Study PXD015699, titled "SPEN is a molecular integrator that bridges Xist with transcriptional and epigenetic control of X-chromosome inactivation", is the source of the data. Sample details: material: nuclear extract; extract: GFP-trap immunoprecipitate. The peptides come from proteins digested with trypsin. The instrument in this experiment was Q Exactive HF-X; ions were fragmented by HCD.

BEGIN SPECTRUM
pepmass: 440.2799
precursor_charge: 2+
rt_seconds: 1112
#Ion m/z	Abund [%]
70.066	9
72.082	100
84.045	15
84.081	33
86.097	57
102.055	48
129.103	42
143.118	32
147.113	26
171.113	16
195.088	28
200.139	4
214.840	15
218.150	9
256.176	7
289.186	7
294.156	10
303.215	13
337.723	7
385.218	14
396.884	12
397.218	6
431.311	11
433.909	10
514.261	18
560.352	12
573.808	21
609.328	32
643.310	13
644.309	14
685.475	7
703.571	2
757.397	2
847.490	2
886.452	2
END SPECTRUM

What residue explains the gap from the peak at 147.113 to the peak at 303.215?
gap=156.102; residue=arginine (R); residue mass=156.101

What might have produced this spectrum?
GHVLAVRK, probability 0.95

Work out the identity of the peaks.
72.082 (Imm-V) | 86.097 (Imm-L/I) | 129.103 (y1-H2O) | 84.081 (Imm-K-NH3) | 195.088 (b2) | 147.113 (y1) | 303.215 (y2) | 294.156 (b3) | 685.475 (y6)

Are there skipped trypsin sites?
The count is 1, after R7.

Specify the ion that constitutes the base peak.
The signal at m/z 72.082 is annotated Imm-V: the immonium ion of valine.

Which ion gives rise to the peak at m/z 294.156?
m/z 294.156 is due to b3, that is, the first 3 residues (GHV), charge 1+.

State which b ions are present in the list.
b2 and b3.